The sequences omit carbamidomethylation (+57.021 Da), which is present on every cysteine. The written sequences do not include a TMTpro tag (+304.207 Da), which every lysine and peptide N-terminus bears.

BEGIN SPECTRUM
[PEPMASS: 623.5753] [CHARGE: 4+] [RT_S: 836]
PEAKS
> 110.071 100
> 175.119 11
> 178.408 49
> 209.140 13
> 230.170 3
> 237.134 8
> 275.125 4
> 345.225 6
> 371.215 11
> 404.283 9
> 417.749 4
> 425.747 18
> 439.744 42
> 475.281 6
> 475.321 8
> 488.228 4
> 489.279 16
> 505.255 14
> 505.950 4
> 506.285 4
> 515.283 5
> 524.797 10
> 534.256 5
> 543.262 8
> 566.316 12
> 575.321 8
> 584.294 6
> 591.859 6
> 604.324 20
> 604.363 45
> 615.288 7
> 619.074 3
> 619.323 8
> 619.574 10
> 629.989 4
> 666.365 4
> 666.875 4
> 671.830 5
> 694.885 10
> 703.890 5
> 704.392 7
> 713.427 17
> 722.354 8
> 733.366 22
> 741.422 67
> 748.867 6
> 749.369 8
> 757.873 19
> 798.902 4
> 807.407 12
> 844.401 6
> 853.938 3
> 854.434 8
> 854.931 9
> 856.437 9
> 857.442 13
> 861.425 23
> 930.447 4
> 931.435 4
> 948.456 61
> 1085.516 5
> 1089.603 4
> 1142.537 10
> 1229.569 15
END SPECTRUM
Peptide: VAEHHVATLSGHSQEVCGLR
Posterior probability: 99%
Modified residues: only the fixed ones | Molecular formula: C99[13C]7H172N32[15N]2O33S | Calculated mass: 2490.2722 Da | Mass error: -0.1 ppm | Intensity explained: 82% | Cleavages seen: 18 of 19 | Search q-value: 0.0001 | Protein's organism: Homo sapiens | Order not shown by the fragments: G18-L19
Fragment assignments:
110.071 → imm H
175.119 → y1
209.140 → int(HV-CO)
237.134 → int(HV)
275.125 → int(HH)
345.225 → y3
371.215 → b4++
404.283 → b1
439.744 → b5++
475.321 → b2
488.228 → y4-NH3
489.279 → b6++
505.255 → y4
515.283 → b12+++
524.797 → b7++
534.256 → y9-H2O++
543.262 → y9++
566.316 → b8-H2O++
575.321 → b8++
584.294 → y16+++
604.324 → y5
604.363 → b3
615.288 → y11++
619.074 → p-H2O++++
619.323 → p-NH3++++
619.574 → p-NH3++++ isotope
629.989 → b15+++
671.830 → y12++
694.885 → b11-H2O++
703.890 → b11++
704.392 → b11++ isotope
713.427 → a4
722.354 → y13++
733.366 → y6
741.422 → b4
748.867 → y14-H2O++
749.369 → y14-H2O++ isotope
757.873 → y14++
807.407 → y15++
844.401 → y7-NH3
861.425 → y7
930.447 → y8-H2O
931.435 → y8-NH3
948.456 → y8
1085.516 → y9
1142.537 → y10
1229.569 → y11

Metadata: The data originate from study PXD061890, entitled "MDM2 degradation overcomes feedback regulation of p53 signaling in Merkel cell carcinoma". The biological source of the sample is Homo sapiens. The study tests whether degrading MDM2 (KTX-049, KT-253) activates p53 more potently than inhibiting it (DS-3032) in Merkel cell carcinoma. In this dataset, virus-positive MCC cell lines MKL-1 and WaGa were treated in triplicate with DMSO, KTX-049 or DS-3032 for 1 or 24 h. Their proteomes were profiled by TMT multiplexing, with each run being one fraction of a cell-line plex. The protease here was trypsin. Precursors were fragmented using HCD; instrument: Orbitrap Fusion Lumos.